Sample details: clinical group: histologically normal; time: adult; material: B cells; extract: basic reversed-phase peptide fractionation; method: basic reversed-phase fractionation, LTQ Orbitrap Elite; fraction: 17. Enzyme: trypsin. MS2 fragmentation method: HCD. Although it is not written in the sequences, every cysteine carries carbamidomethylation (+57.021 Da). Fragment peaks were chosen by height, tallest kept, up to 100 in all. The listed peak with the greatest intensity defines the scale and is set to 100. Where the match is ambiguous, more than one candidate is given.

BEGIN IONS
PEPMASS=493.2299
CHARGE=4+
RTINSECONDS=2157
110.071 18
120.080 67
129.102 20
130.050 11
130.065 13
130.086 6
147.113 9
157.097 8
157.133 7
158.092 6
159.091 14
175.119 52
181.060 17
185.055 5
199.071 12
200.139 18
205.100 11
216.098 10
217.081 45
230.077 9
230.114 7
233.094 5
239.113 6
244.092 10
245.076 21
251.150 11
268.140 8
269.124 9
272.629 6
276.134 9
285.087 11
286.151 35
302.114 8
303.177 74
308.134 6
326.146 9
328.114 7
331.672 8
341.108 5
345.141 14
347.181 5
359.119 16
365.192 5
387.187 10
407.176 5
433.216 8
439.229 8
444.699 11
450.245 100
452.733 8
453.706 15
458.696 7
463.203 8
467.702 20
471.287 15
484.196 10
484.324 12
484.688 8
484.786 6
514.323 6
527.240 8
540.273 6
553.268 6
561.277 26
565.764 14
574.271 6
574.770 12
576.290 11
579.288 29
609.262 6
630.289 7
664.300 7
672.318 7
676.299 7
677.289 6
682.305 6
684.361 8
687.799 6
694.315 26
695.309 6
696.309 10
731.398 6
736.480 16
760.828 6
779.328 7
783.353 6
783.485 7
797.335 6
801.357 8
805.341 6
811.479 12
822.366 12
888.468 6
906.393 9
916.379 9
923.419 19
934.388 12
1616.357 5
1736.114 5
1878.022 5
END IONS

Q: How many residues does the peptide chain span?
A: 16 residues in total.

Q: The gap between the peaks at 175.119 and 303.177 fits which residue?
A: Between the peaks lies a gap of 128.058, matching glutamine (Q), for which the residue mass is 128.059.

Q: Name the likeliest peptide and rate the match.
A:
1) DENIHTSHITQDEFQR, probability 99%

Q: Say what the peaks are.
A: 175.12 (y1) | 303.18 (y2) | 450.25 (y3) | 579.29 (y4) | 694.32 (y5) | 822.37 (y6) | 923.42 (y7) | 245.08 (b2) | 359.12 (b3) | 609.26 (b5) | 797.34 (b7) | 467.70 (b8^2) | 574.77 (b10^2) | 696.31 (b12^2) | 760.83 (b13^2) | 158.09 (y1-NH3) | 286.15 (y2-NH3) | 433.22 (y3-NH3) | 561.28 (y4-H2O) | 676.30 (y5-H2O) | 677.29 (y5-NH3) | 805.34 (y6-NH3) | 906.39 (y7-NH3) | 672.32 (y11-H2O^2) | 341.11 (b3-H2O) | 779.33 (b7-H2O) | 458.70 (b8-H2O^2) | 565.76 (b10-H2O^2) | 630.29 (b11-NH3^2) | 687.80 (b12-NH3^2) | 217.08 (a2) | 216.10 (internal EN-CO) | 230.11 (internal TQ) | 239.11 (internal HT) | 244.09 (internal EN) | 251.15 (internal IH) | 276.13 (internal FQ) | 308.13 (internal HTS-H2O) | 326.15 (internal HTS) | 345.14 (internal TQD) | 365.19 (internal NIH) | 439.23 (internal IHTS) | 463.20 (internal HTSH) | 110.07 (immonium H) | 120.08 (immonium F)